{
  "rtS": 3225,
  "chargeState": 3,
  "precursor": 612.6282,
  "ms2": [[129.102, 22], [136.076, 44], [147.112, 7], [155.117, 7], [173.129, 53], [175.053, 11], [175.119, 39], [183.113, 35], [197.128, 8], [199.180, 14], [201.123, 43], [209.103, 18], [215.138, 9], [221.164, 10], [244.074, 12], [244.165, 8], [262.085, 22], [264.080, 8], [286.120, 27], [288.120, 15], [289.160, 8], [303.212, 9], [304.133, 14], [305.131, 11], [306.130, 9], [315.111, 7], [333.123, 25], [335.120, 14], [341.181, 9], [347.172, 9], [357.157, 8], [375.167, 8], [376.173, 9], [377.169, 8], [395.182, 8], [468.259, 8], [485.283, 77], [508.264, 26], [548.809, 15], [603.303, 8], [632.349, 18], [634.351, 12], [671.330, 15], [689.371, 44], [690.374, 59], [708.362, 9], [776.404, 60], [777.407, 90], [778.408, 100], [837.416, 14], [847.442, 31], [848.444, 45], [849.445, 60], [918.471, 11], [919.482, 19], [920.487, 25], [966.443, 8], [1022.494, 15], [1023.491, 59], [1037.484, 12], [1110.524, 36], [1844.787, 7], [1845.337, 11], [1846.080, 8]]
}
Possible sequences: {"HAWLYQAEEEFEKR": "90%"}
Modifications: none
Chemical formula: C84H118N22O25
Monoisotopic mass: 1834.8638 Da
Explained intensity: 14%
Protein match: Splicing factor ESS-2 homolog (ESS2, Q96DF8)
Species: Homo sapiens
Order taken from the database: H1-A2, E10-E12
Fragment matches: [(136.076, "immonium Y"), (175.119, "y1"), (209.103, "b2"), (303.212, "y2"), (377.169, "b3-H2O"), (395.182, "b3"), (508.264, "b4"), (671.330, "b5"), (708.362, "y5"), (837.416, "y6"), (966.443, "y7"), (1037.484, "y8")]

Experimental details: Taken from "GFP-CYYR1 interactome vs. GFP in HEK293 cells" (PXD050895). Organism: Homo sapiens. GFP-Trap pull-down from transfected HEK293 lysates, on-bead trypsin/LysC digestion, C18 StageTip desalting; nanoLC (50 cm C18, 91 min gradient) on Q Exactive HF-X, data-dependent top-20 HCD, label-free quantification. The sample: strain: HEK293; material: cell lysate; extract: GFP-Trap affinity pull-down. The protease used was trypsin. The mass spectrometer used was Q Exactive HF-X, with HCD as the fragmentation method.